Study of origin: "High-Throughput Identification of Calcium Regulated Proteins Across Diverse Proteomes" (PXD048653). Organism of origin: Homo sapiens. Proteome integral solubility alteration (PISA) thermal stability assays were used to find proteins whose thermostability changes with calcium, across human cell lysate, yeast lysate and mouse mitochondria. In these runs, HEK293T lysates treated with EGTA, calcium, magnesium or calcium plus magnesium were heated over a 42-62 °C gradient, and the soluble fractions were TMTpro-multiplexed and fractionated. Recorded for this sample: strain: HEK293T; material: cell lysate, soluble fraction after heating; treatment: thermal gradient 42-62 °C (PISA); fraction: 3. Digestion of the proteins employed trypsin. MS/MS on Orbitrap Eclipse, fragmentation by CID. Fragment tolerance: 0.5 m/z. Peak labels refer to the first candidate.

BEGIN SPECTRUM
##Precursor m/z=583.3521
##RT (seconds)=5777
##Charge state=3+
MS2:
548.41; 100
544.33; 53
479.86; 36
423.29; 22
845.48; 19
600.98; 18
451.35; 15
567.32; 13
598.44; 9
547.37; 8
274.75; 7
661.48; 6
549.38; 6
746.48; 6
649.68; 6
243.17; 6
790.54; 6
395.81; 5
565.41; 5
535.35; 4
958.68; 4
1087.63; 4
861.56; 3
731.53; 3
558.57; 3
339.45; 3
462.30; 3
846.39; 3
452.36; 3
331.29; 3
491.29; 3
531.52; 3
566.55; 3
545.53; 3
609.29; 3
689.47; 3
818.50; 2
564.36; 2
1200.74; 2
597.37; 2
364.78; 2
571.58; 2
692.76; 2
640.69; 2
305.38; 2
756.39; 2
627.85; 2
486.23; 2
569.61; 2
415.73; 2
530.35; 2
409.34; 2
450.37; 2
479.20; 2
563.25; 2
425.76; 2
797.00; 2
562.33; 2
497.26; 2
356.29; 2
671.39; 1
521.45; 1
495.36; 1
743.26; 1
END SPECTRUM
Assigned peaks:
451.35 y1
548.41 y2
274.75 y2²⁺
661.48 y3
331.29 y3²⁺
790.54 y4
395.81 y4²⁺
491.29 b2
689.47 b4
746.48 b5
845.48 b6
423.29 b6²⁺
958.68 b7
479.86 b7²⁺
1087.63 b8
544.33 b8²⁺
1200.74 b9
600.98 b9²⁺
364.78 b5-H2O²⁺
535.35 b8-H2O²⁺
549.38 y2 13C
846.39 b6 13C
Candidates, best first:
- [+304.2071]-ADPTGVLELPK[+304.2071] (confidence 99%)
Precursor mass error: -1.8 ppm
Intensity explained: 73%
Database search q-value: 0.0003
From protein: Transcription factor E2F4 (E2F4, Q16254)